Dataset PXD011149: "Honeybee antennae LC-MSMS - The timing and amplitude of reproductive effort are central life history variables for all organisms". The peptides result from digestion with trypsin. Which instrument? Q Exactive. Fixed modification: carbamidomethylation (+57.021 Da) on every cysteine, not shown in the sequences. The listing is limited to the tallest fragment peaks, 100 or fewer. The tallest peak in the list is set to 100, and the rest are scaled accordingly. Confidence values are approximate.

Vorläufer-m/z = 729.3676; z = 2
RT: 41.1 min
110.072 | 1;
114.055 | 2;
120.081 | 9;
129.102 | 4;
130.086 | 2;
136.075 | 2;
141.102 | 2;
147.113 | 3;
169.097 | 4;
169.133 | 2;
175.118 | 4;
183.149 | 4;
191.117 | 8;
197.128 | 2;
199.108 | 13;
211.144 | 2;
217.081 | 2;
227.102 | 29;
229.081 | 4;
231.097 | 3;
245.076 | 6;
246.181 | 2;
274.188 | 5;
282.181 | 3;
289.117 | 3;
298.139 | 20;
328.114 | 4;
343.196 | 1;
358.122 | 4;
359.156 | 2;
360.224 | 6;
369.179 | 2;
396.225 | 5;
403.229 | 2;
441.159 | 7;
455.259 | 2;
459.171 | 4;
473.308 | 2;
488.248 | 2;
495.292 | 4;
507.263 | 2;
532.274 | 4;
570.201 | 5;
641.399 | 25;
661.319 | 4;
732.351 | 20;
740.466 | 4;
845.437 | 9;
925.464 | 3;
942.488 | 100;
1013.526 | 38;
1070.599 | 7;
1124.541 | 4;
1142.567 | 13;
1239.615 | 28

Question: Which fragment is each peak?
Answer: 175.118 = y1 +R; 274.188 = y2 +V; 403.229 = y3 +E; 532.274 = y4 +E; 661.319 = y5 +E; 732.351 = y6 +A; 845.437 = y7 +I; 942.488 = y8 +P; 1013.526 = y9 +A; 507.263 = y9++; 1142.567 = y10 +E; 1239.615 = y11 +P; 925.464 = y8-NH3; 1124.541 = y10-H2O; 191.117 = a2; 141.102 = int. AP-CO; 169.097 = int. AP; 183.149 = int. PI-CO; 199.108 = int. PE-CO; 211.144 = int. PI; 227.102 = int. PE; 282.181 = int. API; 298.139 = int. PEA; 459.171 = int. AEEE; 120.081 = imm F

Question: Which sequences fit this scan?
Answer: AFPEAPIAEEEVR (almost certain)